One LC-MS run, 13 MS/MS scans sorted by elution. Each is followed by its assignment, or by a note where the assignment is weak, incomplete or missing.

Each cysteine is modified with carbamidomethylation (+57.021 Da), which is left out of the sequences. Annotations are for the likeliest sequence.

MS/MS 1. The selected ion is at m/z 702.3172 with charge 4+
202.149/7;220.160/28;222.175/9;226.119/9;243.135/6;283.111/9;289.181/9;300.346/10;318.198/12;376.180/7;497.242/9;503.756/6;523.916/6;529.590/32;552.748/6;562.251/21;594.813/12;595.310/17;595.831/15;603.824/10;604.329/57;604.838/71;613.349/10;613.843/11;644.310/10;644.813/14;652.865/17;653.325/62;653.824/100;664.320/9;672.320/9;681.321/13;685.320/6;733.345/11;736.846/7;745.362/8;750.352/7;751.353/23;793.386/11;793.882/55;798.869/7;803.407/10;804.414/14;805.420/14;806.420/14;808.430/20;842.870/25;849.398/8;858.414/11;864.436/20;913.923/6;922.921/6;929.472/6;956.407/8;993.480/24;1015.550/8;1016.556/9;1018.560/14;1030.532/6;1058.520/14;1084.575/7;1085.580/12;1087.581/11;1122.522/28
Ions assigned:
- 318.198: y2 +HR[+6.0201]
- 842.870: y14++
- 562.251: y14+++
- 664.320: b6
- 751.353: b7 +S
- 376.180: b7++
- 864.436: b8 +L
- 993.480: b9 +E
- 497.242: b9++
- 1122.522: b10 +E
- 681.321: y12-H3PO4++
- 745.362: y13-H3PO4++
- 793.882: y14-H3PO4++
- 922.921: y16-H3PO4++
- 733.345: b7-H2O
- 1058.520: b10-CH4SO
Best candidate: AR[+6.0201]PM[+15.9949]EGSLEEPQETS[+79.9663]HSGSDK[+4.0251]EHR[+6.0201]
Posterior probability: 30%
Next best: AR[+6.0201]PM[+15.9949]EGSLEEPQETSHS[+79.9663]GSDK[+4.0251]EHR[+6.0201] - 20%; AR[+6.0201]PM[+15.9949]EGSLEEPQETSHSGS[+79.9663]DK[+4.0251]EHR[+6.0201] - 20%; AR[+6.0201]PM[+15.9949]EGSLEEPQET[+79.9663]SHSGSDK[+4.0251]EHR[+6.0201] - 15%
The peaks do not settle the modification site.
Protein: Regulator of nonsense transcripts 3A (UPF3A, Q9H1J1); Residues: 323-346

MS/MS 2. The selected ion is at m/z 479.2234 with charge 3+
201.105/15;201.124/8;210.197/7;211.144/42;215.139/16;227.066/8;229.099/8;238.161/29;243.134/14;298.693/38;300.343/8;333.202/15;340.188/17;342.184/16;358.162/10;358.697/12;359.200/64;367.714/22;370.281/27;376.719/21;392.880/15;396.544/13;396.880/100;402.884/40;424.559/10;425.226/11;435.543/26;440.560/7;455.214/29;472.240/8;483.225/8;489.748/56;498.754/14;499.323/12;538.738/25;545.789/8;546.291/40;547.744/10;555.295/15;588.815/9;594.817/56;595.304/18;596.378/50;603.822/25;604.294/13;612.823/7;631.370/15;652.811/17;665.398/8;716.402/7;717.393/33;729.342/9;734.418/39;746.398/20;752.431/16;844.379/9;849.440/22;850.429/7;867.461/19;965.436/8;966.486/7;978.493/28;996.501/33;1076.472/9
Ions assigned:
- 238.161: y2 +GR[+6.0201]
- 370.281: y3 +K[+4.0251]
- 499.323: y4 +E
- 596.378: y5 +P
- 298.693: y5++
- 965.436: y8 +DSS[+79.9663]
- 483.225: y8++
- 547.744: y9++ +E
- 604.294: y10++ +I
- 652.811: y11++ +P
- 435.543: y11+++
- 229.099: b2 +MP
- 342.184: b3 +I
- 665.398: y6-H3PO4
- 333.202: y6-H3PO4++
- 752.431: y7-H3PO4
- 376.719: y7-H3PO4++
- 867.461: y8-H3PO4
- 996.501: y9-H3PO4
- 1076.472: y9-H2O
- 498.754: y9-H3PO4++
- 538.738: y9-H2O++
- 555.295: y10-H3PO4++
- 603.822: y11-H3PO4++
- 201.105: a2
- 340.188: internal PIE
- 358.162: internal IED
- 455.214: internal PIED
Best candidate: MPIEDSS[+79.9663]PEK[+4.0251]GR[+6.0201]
Posterior probability: 98%
Mods: phosphorylation on S7, a SILAC label on K10 and a heavy SILAC label on R12; Theoretical neutral mass: 1434.6459 Da; Precursor mass error: +1.7 ppm; Protein: Nuclear receptor corepressor 1 (NCOR1, O75376); Residues: 1190-1201

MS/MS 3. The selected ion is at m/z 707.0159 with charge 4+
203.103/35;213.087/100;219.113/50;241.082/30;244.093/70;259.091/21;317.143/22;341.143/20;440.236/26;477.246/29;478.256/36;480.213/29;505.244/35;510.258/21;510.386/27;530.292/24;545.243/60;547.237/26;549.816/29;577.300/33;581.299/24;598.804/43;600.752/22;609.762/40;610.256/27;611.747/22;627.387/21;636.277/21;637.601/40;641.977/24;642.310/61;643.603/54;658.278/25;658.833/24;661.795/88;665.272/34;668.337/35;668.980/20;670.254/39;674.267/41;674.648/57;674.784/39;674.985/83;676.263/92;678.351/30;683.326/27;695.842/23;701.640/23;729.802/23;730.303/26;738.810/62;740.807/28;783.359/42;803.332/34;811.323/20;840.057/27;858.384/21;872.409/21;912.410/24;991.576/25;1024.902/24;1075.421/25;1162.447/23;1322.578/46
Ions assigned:
- 440.236: y3 +CVR[+6.0201]
- 577.300: y4 +H
- 678.351: y5 +T
- 872.409: y7 +GH
- 545.243: y9++ +GC
- 609.762: y10++ +E
- 738.810: y12++ +EE
- 803.332: y13++ +E
- 219.113: b2 +AF
- 600.752: y10-H2O++
- 665.272: y11-H2O++
- 729.802: y12-H2O++
- 730.303: y12-NH3++
Best candidate: AFGESSTES[+79.9663]DEEEEEGCGHTHCVR[+6.0201]
Posterior probability: 25%
Next best: AFGES[+79.9663]STESDEEEEEGCGHTHCVR[+6.0201] - 25%; AFGESS[+79.9663]TESDEEEEEGCGHTHCVR[+6.0201] - 25%; AFGESST[+79.9663]ESDEEEEEGCGHTHCVR[+6.0201] - 15%
The peaks do not settle the modification site.
Protein: E3 ubiquitin-protein ligase PPP1R11 (PPP1R11, O60927); Residues: 69-92

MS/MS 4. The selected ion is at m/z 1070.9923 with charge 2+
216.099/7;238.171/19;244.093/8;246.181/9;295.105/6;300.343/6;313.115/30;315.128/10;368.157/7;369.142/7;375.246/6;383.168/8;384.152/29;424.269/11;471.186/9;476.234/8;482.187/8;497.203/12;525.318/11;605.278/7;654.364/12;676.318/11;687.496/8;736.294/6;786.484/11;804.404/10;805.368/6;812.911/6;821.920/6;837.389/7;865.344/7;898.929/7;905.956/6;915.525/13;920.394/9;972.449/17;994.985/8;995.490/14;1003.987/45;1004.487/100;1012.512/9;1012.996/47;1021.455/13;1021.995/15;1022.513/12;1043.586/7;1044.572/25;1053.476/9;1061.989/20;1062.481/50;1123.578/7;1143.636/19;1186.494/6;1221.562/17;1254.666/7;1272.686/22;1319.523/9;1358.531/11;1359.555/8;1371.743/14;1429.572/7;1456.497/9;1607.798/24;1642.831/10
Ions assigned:
- 238.171: y2 +SK[+4.0251]
- 424.269: y4 +SV
- 525.318: y5 +T
- 654.364: y6 +E
- 786.484: y7 +K[+4.0251]
- 915.525: y8 +E
- 1044.572: y9 +E
- 1143.636: y10 +V
- 1272.686: y11 +E
- 1371.743: y12 +V
- 216.099: b2 +QS
- 1254.666: y11-H2O
- 1642.831: y15-H3PO4
- 821.920: y15-H3PO4++
- 313.115: b3-NH3
- 383.168: b4-H2O
- 384.152: b4-NH3
- 471.186: b5-NH3
- 1021.995: precursor-H3PO4++
- 1061.989: precursor-H2O++
- 1062.481: precursor-NH3++
Best candidate: QSNASS[+79.9663]DVEVEEK[+4.0251]ETSVSK[+4.0251]
Posterior probability: 95%
Next best: QSNAS[+79.9663]SDVEVEEK[+4.0251]ETSVSK[+4.0251] - 5%
The peaks do not settle the modification site.
Mods: phosphorylation on S6, a SILAC label on K13 and a SILAC label on K19; Theoretical neutral mass: 2139.9660 Da; Precursor mass error: +1.9 ppm; Protein: PC4 and SFRS1-interacting protein (PSIP1, O75475); Residues: 101-119

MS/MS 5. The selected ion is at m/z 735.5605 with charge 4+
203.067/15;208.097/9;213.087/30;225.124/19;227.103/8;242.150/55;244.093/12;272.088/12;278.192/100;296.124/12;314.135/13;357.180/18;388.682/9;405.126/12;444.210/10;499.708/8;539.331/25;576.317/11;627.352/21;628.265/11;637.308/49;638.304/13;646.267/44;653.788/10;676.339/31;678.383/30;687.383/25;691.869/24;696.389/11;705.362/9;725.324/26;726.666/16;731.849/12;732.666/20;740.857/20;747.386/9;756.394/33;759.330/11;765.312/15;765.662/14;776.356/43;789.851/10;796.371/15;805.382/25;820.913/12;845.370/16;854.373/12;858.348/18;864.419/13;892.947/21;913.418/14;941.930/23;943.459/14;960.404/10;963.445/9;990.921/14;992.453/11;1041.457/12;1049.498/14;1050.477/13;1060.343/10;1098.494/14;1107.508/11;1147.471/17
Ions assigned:
- 278.192: y2 +PR[+6.0201]
- 227.103: y5+++ +PHS[+79.9663]
- 776.356: y6 +P
- 388.682: y6++
- 725.324: y12++
- 789.851: y13++ +E
- 854.373: y14++ +E
- 990.921: y17++ +GSE
- 1041.457: y18++ +T
- 1147.471: y20++ +PD
- 765.312: y20+++
- 242.150: b2 +LQ
- 357.180: b3 +D
- 444.210: b4 +S
- 646.267: b6 +SD
- 858.348: b8 +PD
- 678.383: y6-H3PO4
- 759.330: y6-NH3
- 845.370: y7-H3PO4
- 676.339: y12-H3PO4++
- 740.857: y13-H3PO4++
- 805.382: y14-H3PO4++
- 913.418: y16-H3PO4++
- 941.930: y17-H3PO4++
- 992.453: y18-H3PO4++
- 1098.494: y20-H3PO4++
- 225.124: b2-NH3
- 628.265: b6-H2O
- 203.067: internal DS
- 213.087: internal DP
- 244.093: internal QD
- 296.124: internal PDT-H2O
- 314.135: internal PDT
- 405.126: internal DSSD
Best candidate: LQDSSDPDTGSEEEGSSR[+6.0201]LS[+79.9663]PPHS[+79.9663]PR[+6.0201]
Posterior probability: 80%
Next best: LQDSSDPDTGSEEEGSS[+79.9663]R[+6.0201]LSPPHS[+79.9663]PR[+6.0201] - 10%; LQDSSDPDTGSEEEGS[+79.9663]SR[+6.0201]LSPPHS[+79.9663]PR[+6.0201] - 5%
The peaks do not settle the modification site.
Protein: Rho guanine nucleotide exchange factor 2 (ARHGEF2, Q92974); Residues: 937-962

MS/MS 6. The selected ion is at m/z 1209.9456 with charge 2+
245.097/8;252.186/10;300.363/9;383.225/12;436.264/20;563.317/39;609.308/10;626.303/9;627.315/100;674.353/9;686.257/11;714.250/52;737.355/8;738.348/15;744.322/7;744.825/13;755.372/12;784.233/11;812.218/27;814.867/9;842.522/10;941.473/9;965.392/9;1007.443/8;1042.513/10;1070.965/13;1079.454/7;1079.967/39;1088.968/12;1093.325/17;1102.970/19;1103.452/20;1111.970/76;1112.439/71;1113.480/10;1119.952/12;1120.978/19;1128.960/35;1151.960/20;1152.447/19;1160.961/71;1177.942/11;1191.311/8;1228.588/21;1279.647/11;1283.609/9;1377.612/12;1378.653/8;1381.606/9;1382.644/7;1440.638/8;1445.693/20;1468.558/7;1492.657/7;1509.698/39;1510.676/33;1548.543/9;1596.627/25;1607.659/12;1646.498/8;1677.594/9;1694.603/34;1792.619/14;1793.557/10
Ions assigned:
- 252.186: y2 +TK[+4.0251]
- 383.225: y3 +M
- 627.315: y5 +PM[+15.9949]
- 755.372: y6 +Q
- 941.473: y8 +SV
- 1042.513: y9 +T
- 1228.588: y11 +GE
- 1607.659: y14 +PS[+79.9663]D
- 812.218: b7
- 1191.311: b10 +PS[+79.9663]D
- 563.317: y5-CH4SO
- 609.308: y5-H2O
- 737.355: y6-H2O
- 738.348: y6-NH3
- 1509.698: y14-H3PO4
- 714.250: b7-H3PO4
- 1093.325: b10-H3PO4
- 1646.498: b15-H2O
- 1694.603: b16-H3PO4
- 784.233: a7
- 1160.961: precursor-H3PO4++
- 1177.942: precursor-CH4SO++
Best candidate: YGGDS[+79.9663]DHPS[+79.9663]DGETSVQPM[+15.9949]MTK[+4.0251]
Posterior probability: 90%
Mods: phosphorylation on S5, phosphorylation on S9, oxidation on M18 and a SILAC label on K21; Theoretical neutral mass: 2417.8732 Da; Precursor mass error: +1.4 ppm; Protein: Microprocessor complex subunit DGCR8 (DGCR8, Q8WYQ5); Residues: 267-287

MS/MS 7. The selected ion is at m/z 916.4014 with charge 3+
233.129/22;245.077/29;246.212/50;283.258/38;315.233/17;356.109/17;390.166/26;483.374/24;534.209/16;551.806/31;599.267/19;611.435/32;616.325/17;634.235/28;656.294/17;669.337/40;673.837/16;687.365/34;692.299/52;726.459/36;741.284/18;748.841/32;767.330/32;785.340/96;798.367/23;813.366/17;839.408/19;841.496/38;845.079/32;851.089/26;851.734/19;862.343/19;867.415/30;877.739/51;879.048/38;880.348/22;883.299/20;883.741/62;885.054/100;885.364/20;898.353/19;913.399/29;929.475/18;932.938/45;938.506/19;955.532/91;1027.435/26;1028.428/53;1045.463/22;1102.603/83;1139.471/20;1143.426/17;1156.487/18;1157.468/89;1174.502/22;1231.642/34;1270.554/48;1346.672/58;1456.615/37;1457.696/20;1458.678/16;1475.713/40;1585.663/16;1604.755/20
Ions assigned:
- 283.258: y2 +K[+4.0251]K[+4.0251]
- 483.374: y4 +SI
- 611.435: y5 +Q
- 726.459: y6 +D
- 841.496: y7 +D
- 955.532: y8 +N
- 1102.603: y9 +F
- 551.806: y9++
- 1231.642: y10 +E
- 616.325: y10++
- 1346.672: y11 +D
- 673.837: y11++
- 1475.713: y12 +E
- 1604.755: y13 +E
- 932.938: y15++ +PY
- 246.212: b2 +K[+4.0251]L
- 1143.426: b9
- 938.506: y8-NH3
- 1457.696: y12-H2O
- 1458.678: y12-NH3
- 315.233: b3-H3PO4
- 656.294: b6-H3PO4
- 785.340: b7-H3PO4
- 1045.463: b9-H3PO4
- 1174.502: b10-H3PO4
- 883.741: precursor-H3PO4+++
- 245.077: internal ED
- 390.166: internal EPY
- 634.235: internal PYEED
Best candidate: K[+4.0251]LS[+79.9663]SSS[+79.9663]EPYEEDEFNDDQSIK[+4.0251]K[+4.0251]
Posterior probability: 25%
Next best: K[+4.0251]LS[+79.9663]S[+79.9663]SSEPYEEDEFNDDQSIK[+4.0251]K[+4.0251] - 25%; K[+4.0251]LS[+79.9663]SS[+79.9663]SEPYEEDEFNDDQSIK[+4.0251]K[+4.0251] - 20%; K[+4.0251]LSS[+79.9663]SS[+79.9663]EPYEEDEFNDDQSIK[+4.0251]K[+4.0251] - 10%
The peaks do not settle the modification site.

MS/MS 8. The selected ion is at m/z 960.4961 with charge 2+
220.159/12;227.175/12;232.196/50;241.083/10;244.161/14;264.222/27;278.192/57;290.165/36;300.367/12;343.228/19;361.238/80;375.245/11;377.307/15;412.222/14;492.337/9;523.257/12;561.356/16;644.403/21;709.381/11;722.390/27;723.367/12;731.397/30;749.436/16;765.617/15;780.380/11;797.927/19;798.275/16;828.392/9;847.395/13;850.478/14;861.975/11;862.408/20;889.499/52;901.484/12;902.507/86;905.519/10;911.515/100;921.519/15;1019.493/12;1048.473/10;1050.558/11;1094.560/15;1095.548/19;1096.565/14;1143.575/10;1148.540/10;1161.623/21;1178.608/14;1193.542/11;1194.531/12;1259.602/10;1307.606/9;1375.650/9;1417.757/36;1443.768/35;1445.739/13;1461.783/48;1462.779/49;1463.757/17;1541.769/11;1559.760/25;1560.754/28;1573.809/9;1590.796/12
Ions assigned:
- 264.222: y2 +LK[+4.0251]
- 377.307: y3 +I
- 492.337: y4 +D
- 847.395: y7 +STS[+79.9663]
- 1019.493: y9 +AT
- 1148.540: y10 +E
- 1375.650: y12 +VQ
- 1559.760: y14 +PS
- 780.380: y14++
- 232.196: b2 +VK[+4.0251]
- 361.238: b3 +E
- 644.403: b6 +PSV
- 901.484: b8 +QE
- 561.356: y5-H3PO4
- 749.436: y7-H3PO4
- 850.478: y8-H3PO4
- 921.519: y9-H3PO4
- 1050.558: y10-H3PO4
- 1178.608: y11-H3PO4
- 1461.783: y14-H3PO4
- 1541.769: y14-H2O
- 731.397: y14-H3PO4++
- 1590.796: y15-H3PO4
- 861.975: y16-H3PO4++
- 343.228: b3-H2O
- 1143.575: b11-NH3
- 723.367: b14-H3PO4++
- 911.515: precursor-H3PO4++
- 227.175: internal IL
- 412.222: internal PSVQ
- 1462.779: y14-H3PO4 isotope
- 1560.754: y14 isotope
Best candidate: VK[+4.0251]EPSVQEATSTS[+79.9663]DILK[+4.0251]
Posterior probability: 85%
Next best: VK[+4.0251]EPSVQEATS[+79.9663]TSDILK[+4.0251] - 5%; VK[+4.0251]EPSVQEATST[+79.9663]SDILK[+4.0251] - 5%
The peaks do not settle the modification site.
Mods: a SILAC label on K2, phosphorylation on S13 and a SILAC label on K17; Theoretical neutral mass: 1918.9740 Da; Precursor mass error: +1.9 ppm; Protein: Serine/arginine repetitive matrix protein 1 (SRRM1, Q8IYB3); Residues: 230-246

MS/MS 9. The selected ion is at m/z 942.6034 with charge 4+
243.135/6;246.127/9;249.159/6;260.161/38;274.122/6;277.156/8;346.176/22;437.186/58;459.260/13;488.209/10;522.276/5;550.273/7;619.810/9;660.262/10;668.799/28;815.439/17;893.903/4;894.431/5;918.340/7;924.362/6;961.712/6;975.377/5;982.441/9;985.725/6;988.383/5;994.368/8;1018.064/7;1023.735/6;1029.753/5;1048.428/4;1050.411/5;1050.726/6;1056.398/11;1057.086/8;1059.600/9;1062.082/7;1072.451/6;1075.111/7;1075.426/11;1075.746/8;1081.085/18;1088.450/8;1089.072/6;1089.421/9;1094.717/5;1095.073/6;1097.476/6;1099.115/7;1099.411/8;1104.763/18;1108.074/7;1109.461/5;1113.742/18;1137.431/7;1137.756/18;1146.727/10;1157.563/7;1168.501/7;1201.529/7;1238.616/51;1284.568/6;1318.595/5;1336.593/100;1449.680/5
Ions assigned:
- 260.161: y2 +LQ
- 488.209: b4
- 660.262: b6 +GD
- 918.340: b8 +EE
- 975.377: b9 +G
- 1088.450: b10 +L
- 1201.529: b11 +L
- 1050.726: b26+++
- 1089.072: b27+++ +D
- 243.135: y2-NH3
- 1284.568: b12-H3PO4
- 988.383: b17-H3PO4++
- 1109.461: b19-H3PO4++
Best candidate: TRDDGDEEGLLT[+79.9663]HS[+79.9663]EEELEHS[+79.9663]QDTDADDGALQ
Posterior probability: 55%
Next best: TRDDGDEEGLLT[+79.9663]HS[+79.9663]EEELEHSQDT[+79.9663]DADDGALQ - 25%
The peaks do not settle the modification site.
Protein: RNA-binding protein Raly (RALY, Q9UKM9); Residues: 275-306

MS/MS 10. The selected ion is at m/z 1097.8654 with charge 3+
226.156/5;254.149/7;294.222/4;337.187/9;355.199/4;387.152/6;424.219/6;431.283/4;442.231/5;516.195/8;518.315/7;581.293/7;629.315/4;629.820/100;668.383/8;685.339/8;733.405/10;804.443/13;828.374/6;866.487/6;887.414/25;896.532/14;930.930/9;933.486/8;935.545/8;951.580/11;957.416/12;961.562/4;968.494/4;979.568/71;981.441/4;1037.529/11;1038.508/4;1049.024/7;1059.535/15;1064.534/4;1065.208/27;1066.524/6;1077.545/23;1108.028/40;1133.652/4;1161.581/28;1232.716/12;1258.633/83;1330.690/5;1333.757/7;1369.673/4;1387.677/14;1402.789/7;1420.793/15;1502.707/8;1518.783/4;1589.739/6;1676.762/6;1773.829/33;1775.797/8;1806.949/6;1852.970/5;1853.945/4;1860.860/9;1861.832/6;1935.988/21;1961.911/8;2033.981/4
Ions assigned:
- 294.222: y2 +LR[+6.0201]
- 431.283: y3 +H
- 518.315: y4 +S
- 733.405: y6 +SQ
- 804.443: y7 +A
- 933.486: y8 +E
- 1064.534: y9 +M
- 1161.581: y10 +P
- 581.293: y10++
- 1258.633: y11 +P
- 629.820: y11++
- 1387.677: y12 +E
- 1502.707: y13 +D
- 1589.739: y14 +S
- 1676.762: y15 +S
- 1773.829: y16 +P
- 887.414: y16++
- 1860.860: y17 +S
- 930.930: y17++
- 1961.911: y18 +T
- 1108.028: y21++ +PGV
- 1037.529: y29+++
- 1077.545: b9
- 1330.690: b12 +PGV
- 1518.783: b14 +TS
- 1369.673: y12-H2O
- 685.339: y12-H2O++
- 668.383: b6-H3PO4
- 866.487: b8-H3PO4
- 979.568: b9-H3PO4
- 1059.535: b9-H2O
- 1133.652: b11-H3PO4
- 1232.716: b12-H3PO4
- 1333.757: b13-H3PO4
- 1420.793: b14-H3PO4
- 1806.949: b18-H3PO4
- 1935.988: b19-H3PO4
- 968.494: b19-H3PO4++
- 1065.208: precursor-H3PO4+++
- 254.149: internal PGV
- 355.199: internal PGVT
- 387.152: internal PSSD
- 442.231: internal PGVTS
- 516.195: internal PSSDE
Best candidate: T[+79.9663]PPR[+6.0201]DLPTIPGVTSPSSDEPPMEASQSHLR[+6.0201]
Posterior probability: 98%
Mods: phosphorylation on T1, a heavy SILAC label on R4 and a heavy SILAC label on R30; Theoretical neutral mass: 3290.5681 Da; Precursor mass error: +1.9 ppm; Protein: Eukaryotic translation initiation factor 4E-binding protein 1 (EIF4EBP1, Q13541); Residues: 70-99

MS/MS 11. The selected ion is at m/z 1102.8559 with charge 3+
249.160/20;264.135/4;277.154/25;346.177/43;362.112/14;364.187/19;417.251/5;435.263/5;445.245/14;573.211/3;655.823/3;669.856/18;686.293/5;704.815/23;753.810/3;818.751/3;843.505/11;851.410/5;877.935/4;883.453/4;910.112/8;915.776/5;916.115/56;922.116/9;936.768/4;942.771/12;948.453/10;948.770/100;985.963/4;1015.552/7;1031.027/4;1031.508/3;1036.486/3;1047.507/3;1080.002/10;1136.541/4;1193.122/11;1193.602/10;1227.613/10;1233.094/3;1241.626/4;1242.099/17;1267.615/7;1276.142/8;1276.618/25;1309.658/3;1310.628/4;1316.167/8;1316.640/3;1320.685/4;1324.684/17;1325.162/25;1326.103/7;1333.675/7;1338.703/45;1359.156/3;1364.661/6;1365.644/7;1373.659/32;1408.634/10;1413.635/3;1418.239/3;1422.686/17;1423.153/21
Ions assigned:
- 843.505: y7
- 1015.552: y9 +GD
- 1241.626: y11 +PE
- 1338.703: y12 +P
- 669.856: y12++
- 877.935: y15++ +SR[+6.0201]S[+79.9663]
- 985.963: y17++ +SE
- 1036.486: y18++ +T
- 1080.002: y19++ +S
- 1136.541: y20++ +I
- 1242.099: y22++ +PN
- 277.154: b2 +YL
- 364.187: b3 +S
- 1320.685: y12-H2O
- 1031.027: y19-H3PO4++
- 1193.122: y22-H3PO4++
- 1233.094: y22-H2O++
- 1276.618: y23-H3PO4++
- 1373.659: y25-H3PO4++
- 1413.635: y25-H2O++
- 346.177: b3-H2O
- 445.245: b4-H2O
- 249.160: a2
- 362.112: internal PPS[+79.9663]
- 573.211: internal PPS[+79.9663]PN
- 686.293: internal PPS[+79.9663]PNI
Best candidate: YLSVPPS[+79.9663]PNISTSESR[+6.0201]S[+79.9663]PPEGDTTLFLSR[+6.0201]
Posterior probability: 65%
Next best: YLSVPPS[+79.9663]PNISTSES[+79.9663]R[+6.0201]SPPEGDTTLFLSR[+6.0201] - 25%; YLSVPPS[+79.9663]PNISTS[+79.9663]ESR[+6.0201]SPPEGDTTLFLSR[+6.0201] - 5%
The peaks do not settle the modification site.
Protein: Death-inducer obliterator 1 (DIDO1, Q9BTC0); Residues: 1024-1052

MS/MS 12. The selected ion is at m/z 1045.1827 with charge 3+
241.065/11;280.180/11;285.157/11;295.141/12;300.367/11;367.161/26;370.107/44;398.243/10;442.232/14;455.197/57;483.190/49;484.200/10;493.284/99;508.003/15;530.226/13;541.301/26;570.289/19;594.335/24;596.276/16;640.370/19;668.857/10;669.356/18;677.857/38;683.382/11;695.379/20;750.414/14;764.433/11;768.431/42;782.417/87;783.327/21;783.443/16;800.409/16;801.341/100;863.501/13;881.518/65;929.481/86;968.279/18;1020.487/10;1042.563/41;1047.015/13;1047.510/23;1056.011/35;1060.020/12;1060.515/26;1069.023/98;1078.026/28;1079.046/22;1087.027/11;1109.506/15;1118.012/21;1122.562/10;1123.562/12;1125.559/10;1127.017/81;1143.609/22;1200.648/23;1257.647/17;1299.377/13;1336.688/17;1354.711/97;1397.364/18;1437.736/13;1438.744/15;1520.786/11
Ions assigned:
- 493.284: y5
- 594.335: y6 +T
- 695.379: y7 +T
- 782.417: y8 +S
- 929.481: y9 +F
- 1042.563: y10 +L
- 1143.609: y11 +T
- 1200.648: y12 +G
- 1257.647: y13 +G
- 1354.711: y14 +P
- 677.857: y14++
- 1127.017: y22++
- 541.301: b6
- 640.370: b7 +V
- 768.431: b8 +Q
- 881.518: b9 +L
- 1336.688: y14-H2O
- 668.857: y14-H2O++
- 669.356: y14-NH3++
- 1437.736: y15-H3PO4
- 1078.026: y22-H3PO4++
- 1118.012: y22-H2O++
- 750.414: b8-H2O
- 863.501: b9-H2O
- 285.157: internal GVQ
- 367.161: internal PPGD
- 398.243: internal GVQL
- 530.226: internal PPGDY
- 1438.744: y15-H3PO4 isotope
Best candidate: VVLGDGVQLPPGDYSTT[+79.9663]PGGTLFSTTPGGTR[+6.0201]
Posterior probability: 55%
Next best: VVLGDGVQLPPGDYS[+79.9663]TTPGGTLFSTTPGGTR[+6.0201] - 35%; VVLGDGVQLPPGDYST[+79.9663]TPGGTLFSTTPGGTR[+6.0201] - 10%
The peaks do not settle the modification site.
Protein: Eukaryotic translation initiation factor 4E-binding protein 1 (EIF4EBP1, Q13541); Residues: 21-51

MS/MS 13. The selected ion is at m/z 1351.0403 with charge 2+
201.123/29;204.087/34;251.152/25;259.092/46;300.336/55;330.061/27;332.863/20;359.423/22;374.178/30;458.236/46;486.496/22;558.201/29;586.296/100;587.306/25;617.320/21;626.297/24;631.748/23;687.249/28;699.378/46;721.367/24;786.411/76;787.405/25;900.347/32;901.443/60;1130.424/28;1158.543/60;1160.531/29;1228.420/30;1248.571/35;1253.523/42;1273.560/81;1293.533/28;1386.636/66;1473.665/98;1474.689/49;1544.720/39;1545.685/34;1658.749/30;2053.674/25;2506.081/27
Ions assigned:
- 458.236: y3 +CFK[+4.0251]
- 586.296: y5 +GA
- 699.378: y6 +L
- 786.411: y7 +S
- 901.443: y8 +D
- 1158.543: y10 +EQ
- 1273.560: y11 +D
- 1386.636: y12 +L
- 1473.665: y13 +S
- 1544.720: y14 +A
- 1658.749: y15 +N
- 558.201: b5-H3PO4
- 687.249: b6-H3PO4
- 1130.424: b10-H3PO4
- 201.123: internal SL
- 259.092: internal EE
Best candidate: TES[+79.9663]EEEEENASLDEQDSLGACFK[+4.0251]
Posterior probability: 60%
Next best: T[+79.9663]ESEEEEENASLDEQDSLGACFK[+4.0251] - 35%
The peaks do not settle the modification site.
Protein: Histone lysine demethylase PHF8 (PHF8, Q9UPP1); Residues: 824-846

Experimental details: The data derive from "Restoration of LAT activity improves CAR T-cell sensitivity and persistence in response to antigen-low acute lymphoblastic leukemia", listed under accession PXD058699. organism=Homo sapiens. Digestion was done with trypsin. Spectra were recorded on Q Exactive HF-X using HCD fragmentation.